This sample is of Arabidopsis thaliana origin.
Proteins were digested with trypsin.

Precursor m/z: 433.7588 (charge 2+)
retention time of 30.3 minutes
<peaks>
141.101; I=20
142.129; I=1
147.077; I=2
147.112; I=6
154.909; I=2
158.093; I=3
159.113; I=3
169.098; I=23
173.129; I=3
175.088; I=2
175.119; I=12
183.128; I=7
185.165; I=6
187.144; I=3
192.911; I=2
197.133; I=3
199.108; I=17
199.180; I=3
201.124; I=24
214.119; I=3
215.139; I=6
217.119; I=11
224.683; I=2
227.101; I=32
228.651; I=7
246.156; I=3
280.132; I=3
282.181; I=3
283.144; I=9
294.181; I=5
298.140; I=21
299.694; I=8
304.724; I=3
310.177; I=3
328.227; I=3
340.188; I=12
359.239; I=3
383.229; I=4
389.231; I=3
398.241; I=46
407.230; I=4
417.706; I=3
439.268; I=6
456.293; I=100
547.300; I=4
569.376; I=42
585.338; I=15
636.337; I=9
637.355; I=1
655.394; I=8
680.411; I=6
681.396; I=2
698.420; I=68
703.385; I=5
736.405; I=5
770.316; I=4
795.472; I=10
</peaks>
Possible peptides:
1) APELPLAR (confident)
Theoretical neutral mass: 865.5022 Da | Bonds covered: 7 of 7 | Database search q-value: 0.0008 | Cleavage: one end was not made by the enzyme | Residues the ladder does not order: none
Fragment assignments:
<peaks>
141.101; I=20 [a2]
142.129; I=1 [none]
147.077; I=2 [none]
147.112; I=6 [none]
154.909; I=2 [none]
158.093; I=3 [y1-17]
159.113; I=3 [none]
169.098; I=23 [b2]
173.129; I=3 [none]
175.088; I=2 [none]
175.119; I=12 [y1]
183.128; I=7 [none]
185.165; I=6 [none]
187.144; I=3 [none]
192.911; I=2 [none]
197.133; I=3 [none]
199.108; I=17 [internal PE-28]
199.180; I=3 [none]
201.124; I=24 [none]
214.119; I=3 [none]
215.139; I=6 [none]
217.119; I=11 [none]
224.683; I=2 [none]
227.101; I=32 [internal PE]
228.651; I=7 [y4^2]
246.156; I=3 [y2]
280.132; I=3 [b3-18]
282.181; I=3 [internal PLA]
283.144; I=9 [none]
294.181; I=5 [none]
298.140; I=21 [b3]
299.694; I=8 [none]
304.724; I=3 [none]
310.177; I=3 [none]
328.227; I=3 [none]
340.188; I=12 [internal PEL]
359.239; I=3 [y3]
383.229; I=4 [none]
389.231; I=3 [y7-18^2]
398.241; I=46 [y7^2]
407.230; I=4 [none]
417.706; I=3 [none]
439.268; I=6 [y4-17]
456.293; I=100 [y4]
547.300; I=4 [none]
569.376; I=42 [y5]
585.338; I=15 [none]
636.337; I=9 [none]
637.355; I=1 [none]
655.394; I=8 [none]
680.411; I=6 [y6-18]
681.396; I=2 [y6-17]
698.420; I=68 [y6]
703.385; I=5 [none]
736.405; I=5 [none]
770.316; I=4 [none]
795.472; I=10 [y7]
</peaks>